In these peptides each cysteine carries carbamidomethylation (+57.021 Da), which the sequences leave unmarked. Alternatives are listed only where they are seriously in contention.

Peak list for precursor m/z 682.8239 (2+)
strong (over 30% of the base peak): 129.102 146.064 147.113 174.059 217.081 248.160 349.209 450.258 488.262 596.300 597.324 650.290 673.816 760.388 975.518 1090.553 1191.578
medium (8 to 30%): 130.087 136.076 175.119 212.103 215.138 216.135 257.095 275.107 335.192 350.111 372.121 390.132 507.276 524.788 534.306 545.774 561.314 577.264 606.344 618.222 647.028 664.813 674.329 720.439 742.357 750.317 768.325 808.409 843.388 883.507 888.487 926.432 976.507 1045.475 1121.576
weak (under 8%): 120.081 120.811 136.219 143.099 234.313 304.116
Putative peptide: [+42.0106]-MTDSKYFTTTK, 99%
PTMs: acetylation on the N-terminus
Chemical formula: C60H93N13O21S
Precursor mass error: +0.2 ppm
Bond coverage: 10 of 10
Organism: Homo sapiens
Order not shown by the fragments: none
Fragment matches: immonium F = 120.081, y1-H2O = 129.102, y1-NH3 = 130.087, immonium Y = 136.076, a1 = 146.064, y1 = 147.113, b1 = 174.059, internal-SK = 216.135, internal-TD = 217.081, y2 = 248.160, b2-H2O = 257.095, b2 = 275.107, internal-TDS = 304.116, y3 = 349.209, b3-H2O = 372.121, b3 = 390.132, y4 = 450.258, y8²⁺ = 488.262, y9²⁺ = 545.774, y10²⁺ = 596.300, y5 = 597.324, p-H2O²⁺ = 673.816, b6-H2O = 750.317, y6 = 760.388, b6 = 768.325, y7 = 888.487, y8 = 975.518, y9 = 1090.553, y10 = 1191.578

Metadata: Derived from Homo sapiens. Protein cleavage by trypsin. Peptide fragmentation: HCD.